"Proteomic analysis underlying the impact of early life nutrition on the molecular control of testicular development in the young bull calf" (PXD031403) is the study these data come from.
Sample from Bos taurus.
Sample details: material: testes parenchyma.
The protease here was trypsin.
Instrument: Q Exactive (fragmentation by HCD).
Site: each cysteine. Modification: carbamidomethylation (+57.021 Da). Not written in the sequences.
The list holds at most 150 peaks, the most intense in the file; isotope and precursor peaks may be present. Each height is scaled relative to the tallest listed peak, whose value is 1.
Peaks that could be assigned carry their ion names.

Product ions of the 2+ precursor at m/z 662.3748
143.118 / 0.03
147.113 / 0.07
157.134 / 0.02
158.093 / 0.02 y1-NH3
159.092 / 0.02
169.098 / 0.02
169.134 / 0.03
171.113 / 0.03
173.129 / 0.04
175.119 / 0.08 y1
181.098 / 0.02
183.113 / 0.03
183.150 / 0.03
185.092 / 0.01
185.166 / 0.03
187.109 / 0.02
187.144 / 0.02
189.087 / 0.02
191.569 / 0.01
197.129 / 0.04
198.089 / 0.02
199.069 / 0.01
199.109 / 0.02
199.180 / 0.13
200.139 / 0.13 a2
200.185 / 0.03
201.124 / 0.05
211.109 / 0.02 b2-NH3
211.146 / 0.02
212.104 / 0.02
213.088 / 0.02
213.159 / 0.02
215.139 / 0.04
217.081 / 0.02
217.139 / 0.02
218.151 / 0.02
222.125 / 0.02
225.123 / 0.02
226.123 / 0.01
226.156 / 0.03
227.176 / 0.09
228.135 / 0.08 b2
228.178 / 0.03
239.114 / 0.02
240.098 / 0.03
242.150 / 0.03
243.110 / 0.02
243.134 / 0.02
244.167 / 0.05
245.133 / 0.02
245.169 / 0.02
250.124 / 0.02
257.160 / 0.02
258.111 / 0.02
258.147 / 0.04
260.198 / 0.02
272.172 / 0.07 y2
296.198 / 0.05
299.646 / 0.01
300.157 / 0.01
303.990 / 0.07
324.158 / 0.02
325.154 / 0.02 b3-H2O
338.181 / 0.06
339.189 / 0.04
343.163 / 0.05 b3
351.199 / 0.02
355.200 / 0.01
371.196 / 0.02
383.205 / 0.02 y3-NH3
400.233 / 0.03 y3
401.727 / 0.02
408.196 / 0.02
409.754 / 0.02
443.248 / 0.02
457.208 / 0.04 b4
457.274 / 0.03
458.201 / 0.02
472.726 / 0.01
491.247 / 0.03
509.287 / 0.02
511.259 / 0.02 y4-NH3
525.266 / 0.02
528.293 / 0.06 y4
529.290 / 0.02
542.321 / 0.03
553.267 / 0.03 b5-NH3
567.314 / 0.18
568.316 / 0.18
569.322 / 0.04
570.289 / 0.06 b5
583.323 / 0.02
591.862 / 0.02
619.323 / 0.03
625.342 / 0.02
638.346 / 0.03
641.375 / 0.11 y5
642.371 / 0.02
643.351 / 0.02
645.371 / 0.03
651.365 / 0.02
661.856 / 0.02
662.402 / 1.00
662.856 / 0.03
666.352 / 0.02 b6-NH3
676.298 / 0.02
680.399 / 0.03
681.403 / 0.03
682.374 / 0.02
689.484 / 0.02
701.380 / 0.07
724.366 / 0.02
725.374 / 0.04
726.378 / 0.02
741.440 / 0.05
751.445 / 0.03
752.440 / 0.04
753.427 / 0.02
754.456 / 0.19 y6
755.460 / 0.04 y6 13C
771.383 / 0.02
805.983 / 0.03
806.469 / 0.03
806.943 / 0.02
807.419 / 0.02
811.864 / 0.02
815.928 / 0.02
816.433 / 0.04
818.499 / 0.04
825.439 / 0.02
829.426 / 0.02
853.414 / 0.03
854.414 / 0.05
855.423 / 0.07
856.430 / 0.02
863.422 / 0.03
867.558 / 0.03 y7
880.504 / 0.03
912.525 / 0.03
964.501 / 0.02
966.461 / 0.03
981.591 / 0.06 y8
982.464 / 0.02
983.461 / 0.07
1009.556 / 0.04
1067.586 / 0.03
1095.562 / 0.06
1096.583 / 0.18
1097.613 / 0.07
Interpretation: NLDNIILQQPR (prob. 0.99)
Elemental formula: C57H98N18O18
Precursor error: +3.3 ppm
Share of listed intensity explained: 18%
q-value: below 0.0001
Source protein: Exocyst complex component (EXOC6B, A0AAA9ST33)
Neutral mass: 1322.735 Da
Order not fixed by the main ion series: N1-L2